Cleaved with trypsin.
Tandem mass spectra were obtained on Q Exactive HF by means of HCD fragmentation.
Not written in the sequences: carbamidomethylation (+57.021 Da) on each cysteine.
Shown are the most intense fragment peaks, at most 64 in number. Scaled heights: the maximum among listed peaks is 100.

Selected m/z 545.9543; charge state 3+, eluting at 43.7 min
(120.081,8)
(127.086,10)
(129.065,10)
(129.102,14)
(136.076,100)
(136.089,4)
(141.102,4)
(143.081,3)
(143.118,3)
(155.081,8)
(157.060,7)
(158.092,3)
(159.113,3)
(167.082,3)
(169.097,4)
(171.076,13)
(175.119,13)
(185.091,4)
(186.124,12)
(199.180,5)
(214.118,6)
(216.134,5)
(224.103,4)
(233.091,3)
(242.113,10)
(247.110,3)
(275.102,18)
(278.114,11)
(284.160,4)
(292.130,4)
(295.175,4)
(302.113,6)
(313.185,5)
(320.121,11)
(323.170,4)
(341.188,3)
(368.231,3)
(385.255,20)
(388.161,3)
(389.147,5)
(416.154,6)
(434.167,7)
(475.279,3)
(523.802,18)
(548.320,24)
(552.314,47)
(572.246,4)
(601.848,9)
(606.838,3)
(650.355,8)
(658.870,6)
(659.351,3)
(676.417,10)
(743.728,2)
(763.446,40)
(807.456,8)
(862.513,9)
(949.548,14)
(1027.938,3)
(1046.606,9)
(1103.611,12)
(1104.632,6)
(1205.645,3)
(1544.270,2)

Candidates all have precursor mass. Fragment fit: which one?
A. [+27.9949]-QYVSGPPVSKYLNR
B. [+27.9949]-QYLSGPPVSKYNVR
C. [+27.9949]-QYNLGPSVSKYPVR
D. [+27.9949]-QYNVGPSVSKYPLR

D, [+27.9949]-QYNVGPSVSKYPLR. Totals of matched b and y ions: 4 for A, 4 for B, 7 for C and 17 for D.

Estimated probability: 85%
Assignments:
y1 +R: 175.119
y3 +PL: 385.255
y4 +Y: 548.320
y5 +K: 676.417
y6 +S: 763.446
y7 +V: 862.513
y8 +S: 949.548
y8^2: 475.279
y9 +P: 1046.606
y9^2: 523.802
y10 +G: 1103.611
y10^2: 552.314
y11^2 +V: 601.848
y12^2 +N: 658.870
b1 +[+27.9949]-Q: 157.060
b2 +Y: 320.121
b3 +N: 434.167
y1-NH3: 158.092
y3-NH3: 368.231
y12-NH3^2: 650.355
b2-H2O: 302.113
b3-H2O: 416.154
b5-H2O: 572.246
a1: 129.065
a2: 292.130
internal GP-CO: 127.086
internal GP: 155.081
internal PS-H2O: 167.082
internal PS: 185.091
internal NV-CO: 186.124
internal NV: 214.118
internal SK: 216.134
internal GPS-H2O: 224.103
internal GPS: 242.113
internal YN: 278.114
internal PSV: 284.160
immonium Y: 136.076